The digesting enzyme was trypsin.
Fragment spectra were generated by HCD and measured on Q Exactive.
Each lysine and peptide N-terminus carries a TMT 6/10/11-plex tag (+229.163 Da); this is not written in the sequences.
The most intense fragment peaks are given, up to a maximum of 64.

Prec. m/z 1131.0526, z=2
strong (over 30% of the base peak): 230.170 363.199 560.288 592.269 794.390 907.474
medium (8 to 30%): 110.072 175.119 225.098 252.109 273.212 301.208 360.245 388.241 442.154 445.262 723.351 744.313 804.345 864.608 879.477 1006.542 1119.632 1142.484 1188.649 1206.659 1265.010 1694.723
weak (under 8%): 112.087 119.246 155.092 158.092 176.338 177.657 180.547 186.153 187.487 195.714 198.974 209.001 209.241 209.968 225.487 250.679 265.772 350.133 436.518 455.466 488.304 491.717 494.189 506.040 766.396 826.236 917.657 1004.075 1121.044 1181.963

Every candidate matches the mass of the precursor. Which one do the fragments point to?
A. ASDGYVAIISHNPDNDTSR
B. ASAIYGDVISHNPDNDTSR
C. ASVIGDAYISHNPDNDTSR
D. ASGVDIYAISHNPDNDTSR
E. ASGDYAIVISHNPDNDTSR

Chosen: E (ASGDYAIVISHNPDNDTSR). Per candidate, the matched b and y ions number 12 for A, 11 for B, 10 for C, 11 for D and 15 for E.

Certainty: very high
What each peak is:
ion	m/z
y1 +R	175.119
y3 +TS	363.199
y5 +ND	592.269
y7 +PD	804.345
y10 +SHN	1142.484
b1 +A	301.208
b2 +S	388.241
b3 +G	445.262
b4 +D	560.288
b5 +Y	723.351
b6 +A	794.390
b7 +I	907.474
b8 +V	1006.542
b9 +I	1119.632
b10 +S	1206.659
y1-17	158.092
b10-18	1188.649
a1	273.212
a2	360.245
a6	766.396
a7	879.477
SH internal	225.098
HN internal	252.109
DYA internal	350.133
PDND internal	442.154
imm. H	110.072
imm. R-17	112.087
whole tag	230.170